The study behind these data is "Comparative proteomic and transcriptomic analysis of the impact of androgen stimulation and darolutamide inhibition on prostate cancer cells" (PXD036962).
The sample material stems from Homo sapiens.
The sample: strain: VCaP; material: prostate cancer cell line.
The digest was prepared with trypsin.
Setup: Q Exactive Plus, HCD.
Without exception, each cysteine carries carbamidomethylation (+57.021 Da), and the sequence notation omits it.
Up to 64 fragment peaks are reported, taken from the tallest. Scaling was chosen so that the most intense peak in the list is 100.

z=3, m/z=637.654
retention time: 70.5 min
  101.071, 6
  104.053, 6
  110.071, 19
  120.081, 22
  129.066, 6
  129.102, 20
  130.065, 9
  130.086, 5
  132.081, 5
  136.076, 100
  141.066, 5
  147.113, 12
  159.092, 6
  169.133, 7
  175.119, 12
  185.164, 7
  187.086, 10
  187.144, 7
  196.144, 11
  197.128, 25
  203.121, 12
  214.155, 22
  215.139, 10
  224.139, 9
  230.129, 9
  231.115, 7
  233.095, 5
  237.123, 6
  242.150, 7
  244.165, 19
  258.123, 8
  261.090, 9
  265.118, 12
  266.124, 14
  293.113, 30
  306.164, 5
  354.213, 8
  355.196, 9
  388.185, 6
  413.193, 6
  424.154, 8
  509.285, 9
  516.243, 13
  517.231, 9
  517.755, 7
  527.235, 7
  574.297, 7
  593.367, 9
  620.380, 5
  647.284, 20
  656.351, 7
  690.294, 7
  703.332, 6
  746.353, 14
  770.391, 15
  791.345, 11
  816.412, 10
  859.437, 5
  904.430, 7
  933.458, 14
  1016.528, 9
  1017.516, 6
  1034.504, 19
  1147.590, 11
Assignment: QLYEMVLTYNFHQPK (almost certain, 99%)
Formula: C89H131N21O24S | Theoretical neutral mass: 1909.9397 Da | Protein match: Tripeptidyl-peptidase 2 (TPP2, P29144) | Location: 818-832 | Taxon: Homo sapiens | Precursor neutral mass: 1909.940 Da | Residues the ladder does not order: Q1-L2, Y3-V6, H12-Q13
Peak labels:
  101.071, 6 <a_1+>
  104.053, 6 <immonium M>
  110.071, 19 <immonium H>
  120.081, 22 <immonium F>
  129.066, 6 <?>
  129.102, 20 <y_1-H2O+>
  130.065, 9 <?>
  130.086, 5 <y_1-NH3+>
  132.081, 5 <?>
  136.076, 100 <immonium Y>
  141.066, 5 <?>
  147.113, 12 <y_1+>
  159.092, 6 <?>
  169.133, 7 <?>
  175.119, 12 <?>
  185.164, 7 <?>
  187.086, 10 <?>
  187.144, 7 <internal LT-CO>
  196.144, 11 <?>
  197.128, 25 <internal LT-H2O>
  203.121, 12 <internal MV-CO>
  214.155, 22 <a_2+>
  215.139, 10 <internal LT>
  224.139, 9 <b_2-H2O+>
  230.129, 9 <?>
  231.115, 7 <internal MV>
  233.095, 5 <internal EM-CO>
  237.123, 6 <internal TY-CO>
  242.150, 7 <b_2+>
  244.165, 19 <y_2+>
  258.123, 8 <?>
  261.090, 9 <internal EM>
  265.118, 12 <internal TY>
  266.124, 14 <internal HQ>
  293.113, 30 <internal YE>
  306.164, 5 <?>
  354.213, 8 <y_3-H2O+>
  355.196, 9 <y_3-NH3+>
  388.185, 6 <b_3-NH3+>
  413.193, 6 <internal FHQ>
  424.154, 8 <internal YEM>
  509.285, 9 <y_4+>
  516.243, 13 <b_4-H2O+>
  517.231, 9 <b_4-NH3+>
  517.755, 7 <y_8++>
  527.235, 7 <internal NFHQ>
  574.297, 7 <y_9++>
  593.367, 9 <?>
  620.380, 5 <?>
  647.284, 20 <b_5-H2O+>
  656.351, 7 <y_5+>
  690.294, 7 <?>
  703.332, 6 <?>
  746.353, 14 <b_6-H2O+>
  770.391, 15 <y_6+>
  791.345, 11 <?>
  816.412, 10 <?>
  859.437, 5 <b_7-H2O+>
  904.430, 7 <?>
  933.458, 14 <y_7+>
  1016.528, 9 <?>
  1017.516, 6 <?>
  1034.504, 19 <y_8+>
  1147.590, 11 <y_9+>